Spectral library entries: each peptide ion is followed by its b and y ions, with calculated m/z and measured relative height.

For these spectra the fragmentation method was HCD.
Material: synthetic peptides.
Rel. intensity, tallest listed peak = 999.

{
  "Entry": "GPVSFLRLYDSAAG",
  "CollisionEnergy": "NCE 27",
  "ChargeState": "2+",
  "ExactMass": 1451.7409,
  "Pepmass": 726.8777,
  "peaks": {"147.076": [999, "y2"], "155.081": [894, "b2"], "218.114": [263, "y3"], "254.150": [508, "b3"], "341.182": [876, "b4"], "420.173": [193, "y5"], "574.809": [350, "b10^2+"], "618.325": [596, "b11^2+"], "653.843": [806, "b12^2+"], "689.362": [315, "b13^2+"], "757.436": [403, "b7"], "852.421": [263, "y8"], "870.520": [333, "b8"], "965.505": [491, "y9"], "1033.583": [543, "b9"], "1112.573": [368, "y10"], "1148.610": [473, "b10"], "1199.605": [894, "y11"], "1235.642": [368, "b11"], "1306.679": [596, "b12"]}
}

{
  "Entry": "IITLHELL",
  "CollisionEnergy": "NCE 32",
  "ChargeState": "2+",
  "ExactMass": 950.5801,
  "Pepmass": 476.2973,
  "peaks": {"132.102": [310, "y1"], "227.175": [529, "b2"], "245.186": [60, "y2"], "289.687": [20, "b5^2+"], "328.223": [50, "b3"], "354.208": [80, "b6^2+"], "374.229": [40, "y3"], "511.287": [999, "y4"], "578.366": [90, "b5"], "624.372": [150, "y5"], "707.409": [689, "b6"], "725.419": [919, "y6"], "820.493": [170, "b7"], "838.503": [400, "y7"]}
}

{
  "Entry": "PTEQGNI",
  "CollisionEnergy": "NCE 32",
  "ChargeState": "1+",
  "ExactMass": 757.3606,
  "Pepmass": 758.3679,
  "peaks": {"199.108": [569, "b2"], "246.145": [90, "y2"], "303.166": [70, "y3"], "328.150": [729, "b3"], "431.225": [340, "y4"], "456.209": [999, "b4"], "513.230": [330, "b5"], "560.267": [100, "y5"], "627.273": [490, "b6"], "661.315": [60, "y6"]}
}

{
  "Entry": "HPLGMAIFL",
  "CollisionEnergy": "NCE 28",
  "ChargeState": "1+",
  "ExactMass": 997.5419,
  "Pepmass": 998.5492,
  "peaks": {"235.119": [999, "b2"], "348.203": [290, "b3"], "405.224": [140, "b4"], "536.265": [240, "b5"], "607.302": [599, "b6"], "720.386": [949, "b7"], "764.438": [300, "y7"], "861.490": [799, "y8"], "867.455": [809, "b8"]}
}

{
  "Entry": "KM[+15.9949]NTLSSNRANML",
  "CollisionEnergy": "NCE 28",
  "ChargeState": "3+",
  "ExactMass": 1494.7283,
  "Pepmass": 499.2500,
  "peaks": {"132.102": [339, "y1"], "263.142": [102, "y2"], "302.665": [17, "y5^2+"], "346.176": [34, "b6^2+"], "491.228": [372, "b4"], "524.764": [51, "b9^2+"], "560.282": [85, "b10^2+"], "604.312": [119, "b5"], "617.304": [999, "b11^2+"], "682.824": [610, "b12^2+"], "691.344": [34, "b6"], "718.366": [51, "y6"], "805.398": [135, "y7"], "892.431": [288, "y8"]}
}

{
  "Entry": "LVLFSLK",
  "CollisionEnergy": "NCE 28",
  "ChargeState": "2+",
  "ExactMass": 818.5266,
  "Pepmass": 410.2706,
  "peaks": {"147.113": [30, "y1"], "213.160": [250, "b2"], "260.197": [50, "y2"], "304.194": [10, "y5^2+"], "347.229": [130, "y3"], "494.297": [160, "y4"], "607.381": [999, "y5"], "706.450": [210, "y6"]}
}

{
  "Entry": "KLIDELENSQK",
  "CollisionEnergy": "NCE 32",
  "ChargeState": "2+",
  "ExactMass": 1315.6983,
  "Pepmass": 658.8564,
  "peaks": {"147.113": [200, "y1"], "242.186": [240, "b2"], "275.171": [120, "y2"], "355.270": [280, "b3"], "362.203": [280, "y3"], "470.297": [180, "b4"], "476.246": [480, "y4"], "521.774": [40, "b9^2+"], "599.340": [100, "b5"], "605.289": [320, "y5"], "712.424": [140, "b6"], "718.373": [300, "y6"], "841.467": [160, "b7"], "847.416": [400, "y7"], "955.509": [80, "b8"], "962.443": [779, "y8"], "1042.542": [80, "b9"], "1075.527": [999, "y9"], "1170.600": [60, "b10"], "1188.611": [380, "y10"]}
}

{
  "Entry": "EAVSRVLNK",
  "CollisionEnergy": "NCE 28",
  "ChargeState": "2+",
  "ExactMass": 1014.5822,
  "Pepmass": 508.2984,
  "peaks": {"147.113": [714, "y1"], "201.087": [785, "b2"], "261.156": [856, "y2"], "300.155": [143, "b3"], "358.724": [71, "y6^2+"], "374.240": [214, "y3"], "408.259": [571, "y7^2+"], "443.777": [785, "y8^2+"], "473.308": [143, "y4"], "543.289": [143, "b5"], "629.409": [143, "y5"], "642.357": [214, "b6"], "716.441": [999, "y6"], "755.441": [856, "b7"], "815.510": [856, "y7"], "869.484": [856, "b8"], "886.547": [143, "y8"]}
}